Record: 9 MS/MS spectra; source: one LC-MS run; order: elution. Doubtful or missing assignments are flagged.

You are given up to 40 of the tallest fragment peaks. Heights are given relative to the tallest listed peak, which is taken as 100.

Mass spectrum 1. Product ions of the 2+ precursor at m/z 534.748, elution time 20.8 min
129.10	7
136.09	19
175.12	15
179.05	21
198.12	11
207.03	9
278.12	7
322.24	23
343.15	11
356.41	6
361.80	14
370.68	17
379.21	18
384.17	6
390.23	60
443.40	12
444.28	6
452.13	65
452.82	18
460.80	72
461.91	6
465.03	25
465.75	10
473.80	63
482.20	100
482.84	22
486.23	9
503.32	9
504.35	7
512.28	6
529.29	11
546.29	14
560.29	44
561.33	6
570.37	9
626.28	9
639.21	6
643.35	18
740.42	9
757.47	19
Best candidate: no reliable match

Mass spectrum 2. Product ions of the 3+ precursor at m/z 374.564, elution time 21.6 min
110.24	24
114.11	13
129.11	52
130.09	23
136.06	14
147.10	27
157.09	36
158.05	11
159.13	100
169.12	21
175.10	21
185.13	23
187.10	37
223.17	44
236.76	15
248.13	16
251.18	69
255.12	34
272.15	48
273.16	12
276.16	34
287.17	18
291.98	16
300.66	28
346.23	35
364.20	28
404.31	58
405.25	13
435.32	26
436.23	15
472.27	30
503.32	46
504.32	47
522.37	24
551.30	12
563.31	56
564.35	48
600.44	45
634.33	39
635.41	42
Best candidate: HLLASPVTRK (probable)
Formula: C50H88N16O13; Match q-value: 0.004; Order not fixed by the main ion series: H1-L2, T8-R9
Fragment assignments: 147.10 = y1 +K | 404.31 = y3 +TR | 503.32 = y4 +V | 600.44 = y5 +P | 300.66 = y5++ | 251.18 = b2 +HL | 364.20 = b3 +L | 435.32 = b4 +A | 522.37 = b5 +S | 129.11 = y1-H2O | 346.23 = b3-H2O | 223.17 = a2 | 405.25 = y3 M+1

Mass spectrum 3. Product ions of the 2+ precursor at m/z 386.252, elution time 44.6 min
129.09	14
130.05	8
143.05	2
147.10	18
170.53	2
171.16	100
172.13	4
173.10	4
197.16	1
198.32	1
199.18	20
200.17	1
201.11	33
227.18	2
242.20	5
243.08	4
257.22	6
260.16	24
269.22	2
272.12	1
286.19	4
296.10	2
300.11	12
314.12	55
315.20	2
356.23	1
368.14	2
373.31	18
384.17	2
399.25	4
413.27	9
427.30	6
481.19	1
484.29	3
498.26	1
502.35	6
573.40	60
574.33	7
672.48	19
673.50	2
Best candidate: VVAELLK (secure)
Formula: C36H66N8O10; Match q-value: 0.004; Order not fixed by the main ion series: none
Fragment assignments: 147.10 = y1 +K | 260.16 = y2 +L | 373.31 = y3 +L | 502.35 = y4 +E | 573.40 = y5 +A | 672.48 = y6 +V | 199.18 = b2 +VV | 399.25 = b4 +AE | 129.09 = y1-H2O | 171.16 = a2 | 574.33 = y5 M+1 | 673.50 = y6 M+1

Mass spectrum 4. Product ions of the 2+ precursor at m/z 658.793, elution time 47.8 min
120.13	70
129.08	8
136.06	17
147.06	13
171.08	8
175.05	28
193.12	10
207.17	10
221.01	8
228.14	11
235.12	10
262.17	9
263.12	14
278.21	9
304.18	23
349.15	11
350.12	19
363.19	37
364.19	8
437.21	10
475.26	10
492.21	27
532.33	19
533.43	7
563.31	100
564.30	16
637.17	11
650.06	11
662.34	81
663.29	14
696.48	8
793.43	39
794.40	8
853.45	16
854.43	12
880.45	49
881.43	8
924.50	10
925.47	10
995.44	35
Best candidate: SAFDSM[Oxidation]VAETSR (probable)
Formula: C53H85N15O22S; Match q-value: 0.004; Order not fixed by the main ion series: S1-M6
Fragment assignments: 175.05 = y1 +R | 262.17 = y2 +S | 363.19 = y3 +T | 492.21 = y4 +E | 563.31 = y5 +A | 662.34 = y6 +V | 475.26 = y4-NH3 | 637.17 = b6-H2O | 278.21 = a3 | 650.06 = parent-H2O++ | 120.13 = immonium F | 364.19 = y3 M+1 | 564.30 = y5 M+1 | 663.29 = y6 M+1

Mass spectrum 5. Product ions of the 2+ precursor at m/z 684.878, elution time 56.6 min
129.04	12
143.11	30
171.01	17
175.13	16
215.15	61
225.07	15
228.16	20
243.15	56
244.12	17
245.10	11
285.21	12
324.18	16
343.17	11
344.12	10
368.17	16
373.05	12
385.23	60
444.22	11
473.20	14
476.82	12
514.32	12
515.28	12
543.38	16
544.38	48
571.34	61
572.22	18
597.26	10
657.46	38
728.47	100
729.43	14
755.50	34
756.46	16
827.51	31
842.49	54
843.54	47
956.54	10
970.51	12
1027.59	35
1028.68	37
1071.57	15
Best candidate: ELVGQSALGEPIR (secure)
Formula: C59H101N17O20; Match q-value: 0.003; Order not fixed by the main ion series: E1-L2, A7-L8, P11-I12
Fragment assignments: 175.13 = y1 +R | 385.23 = y3 +PI | 514.32 = y4 +E | 571.34 = y5 +G | 755.50 = y7 +AL | 842.49 = y8 +S | 970.51 = y9 +Q | 1027.59 = y10 +G | 243.15 = b2 +EL | 368.17 = y3-NH3 | 476.82 = y9-H2O++ | 225.07 = b2-H2O | 324.18 = b3-H2O | 597.26 = b6-NH3 | 215.15 = a2 | 956.54 = a10 | 572.22 = y5 M+1 | 756.46 = y7 M+1

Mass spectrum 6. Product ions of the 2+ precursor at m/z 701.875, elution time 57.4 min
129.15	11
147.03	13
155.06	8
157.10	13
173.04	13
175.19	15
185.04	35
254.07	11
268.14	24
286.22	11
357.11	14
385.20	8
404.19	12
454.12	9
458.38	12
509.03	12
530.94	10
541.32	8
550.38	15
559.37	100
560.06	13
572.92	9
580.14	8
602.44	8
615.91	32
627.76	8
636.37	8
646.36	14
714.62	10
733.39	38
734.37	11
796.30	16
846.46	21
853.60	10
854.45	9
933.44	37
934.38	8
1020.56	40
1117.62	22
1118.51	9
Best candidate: ATLPSSISLEAGEK (secure)
Formula: C60H103N15O23; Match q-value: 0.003; Order not fixed by the main ion series: A1-T2, L9-E10, A11-E13
Fragment assignments: 147.03 = y1 +K | 404.19 = y4 +AGE | 646.36 = y6 +LE | 733.39 = y7 +S | 846.46 = y8 +I | 933.44 = y9 +S | 1020.56 = y10 +S | 1117.62 = y11 +P | 559.37 = y11++ | 615.91 = y12++ +L | 173.04 = b2 +AT | 286.22 = b3 +L | 129.15 = y1-H2O | 458.38 = y9-H2O++ | 550.38 = y11-H2O++ | 155.06 = b2-H2O | 268.14 = b3-H2O | 734.37 = y7 M+1 | 934.38 = y9 M+1 | 1118.51 = y11 M+1

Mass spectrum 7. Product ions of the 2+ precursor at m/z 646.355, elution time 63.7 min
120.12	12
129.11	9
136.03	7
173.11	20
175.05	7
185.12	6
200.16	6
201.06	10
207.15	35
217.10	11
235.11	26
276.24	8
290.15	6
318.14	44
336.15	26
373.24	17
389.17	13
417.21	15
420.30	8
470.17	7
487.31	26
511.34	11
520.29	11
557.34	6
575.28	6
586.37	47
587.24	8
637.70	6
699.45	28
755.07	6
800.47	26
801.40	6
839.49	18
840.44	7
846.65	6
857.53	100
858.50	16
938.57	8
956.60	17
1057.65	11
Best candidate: AYTVGLNVDLAR (favoured); alternatively AYVTGLNVDLAR (outside chance)
Two adjacent residues could be the other way round.
Fragment assignments, assuming the first: 175.05 = y1 +R | 800.47 = y7 | 857.53 = y8 +G | 956.60 = y9 +V | 1057.65 = y10 +T | 235.11 = b2 +AY | 336.15 = b3 +T | 839.49 = y8-H2O | 420.30 = y8-H2O++ | 938.57 = y9-H2O | 520.29 = y10-H2O++ | 217.10 = b2-H2O | 318.14 = b3-H2O | 417.21 = b4-H2O | 207.15 = a2 | 136.03 = immonium Y | 858.50 = y8 M+1

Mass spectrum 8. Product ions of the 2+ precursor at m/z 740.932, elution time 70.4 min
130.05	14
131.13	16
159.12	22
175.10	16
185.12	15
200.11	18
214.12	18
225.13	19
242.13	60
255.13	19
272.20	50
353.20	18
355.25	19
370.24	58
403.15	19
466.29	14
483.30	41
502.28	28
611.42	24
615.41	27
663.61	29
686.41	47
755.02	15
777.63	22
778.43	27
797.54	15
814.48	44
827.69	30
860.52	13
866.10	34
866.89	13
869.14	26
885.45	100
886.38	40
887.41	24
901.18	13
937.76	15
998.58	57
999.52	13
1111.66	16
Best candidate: LQQLIVQALANNR (probable)
Formula: C64H113N21O19; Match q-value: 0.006; Order not fixed by the main ion series: L1-Q2, V6-A10
Fragment assignments: 175.10 = y1 +R | 403.15 = y3 +NN | 885.45 = y8 | 998.58 = y9 +I | 1111.66 = y10 +L | 242.13 = b2 +LQ | 370.24 = b3 +Q | 483.30 = b4 +L | 225.13 = b2-NH3 | 353.20 = b3-NH3 | 466.29 = b4-NH3 | 214.12 = a2 | 886.38 = y8 M+1 | 999.52 = y9 M+1

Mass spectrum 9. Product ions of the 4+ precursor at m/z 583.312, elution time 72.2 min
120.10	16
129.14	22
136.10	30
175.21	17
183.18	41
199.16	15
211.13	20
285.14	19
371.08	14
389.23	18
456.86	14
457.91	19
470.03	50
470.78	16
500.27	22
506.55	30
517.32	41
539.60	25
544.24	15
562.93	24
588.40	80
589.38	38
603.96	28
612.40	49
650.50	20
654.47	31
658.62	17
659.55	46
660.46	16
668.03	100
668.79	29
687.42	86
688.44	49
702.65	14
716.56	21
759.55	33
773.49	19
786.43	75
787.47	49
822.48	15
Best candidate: HFMQKEIYEQPIVVAQTLR (secure)
Formula: C106H168N28O29S; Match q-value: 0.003; Order not fixed by the main ion series: H1-F2, M3-Q4, K5-I7, T17-L18
Fragment assignments: 175.21 = y1 +R | 389.23 = y3 +TL | 517.32 = y4 +Q | 588.40 = y5 +A | 687.42 = y6 +V | 786.43 = y7 +V | 562.93 = y10++ +QPI | 285.14 = b2 +HF | 544.24 = b4 +MQ | 457.91 = b7++ +KEI | 539.60 = b8++ +Y | 603.96 = b9++ +E | 668.03 = b10++ +Q | 716.56 = b11++ +P | 822.48 = b13++ +IV | 500.27 = y4-NH3 | 120.10 = immonium F | 136.10 = immonium Y | 589.38 = y5 M+1 | 688.44 = y6 M+1 | 787.47 = y7 M+1

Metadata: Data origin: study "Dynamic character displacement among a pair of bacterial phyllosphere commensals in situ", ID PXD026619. Species in the dataset: Rhizobium sp. Leaf68 and Sphingomonas sp. Leaf257. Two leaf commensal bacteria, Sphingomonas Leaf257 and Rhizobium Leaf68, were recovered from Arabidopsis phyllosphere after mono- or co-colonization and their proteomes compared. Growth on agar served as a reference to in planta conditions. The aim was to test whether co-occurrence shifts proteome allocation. enzyme=trypsin. Fragmentation by HCD; spectra measured on Orbitrap Fusion. Low-resolution MS/MS; allow 0.5 m/z on fragment masses.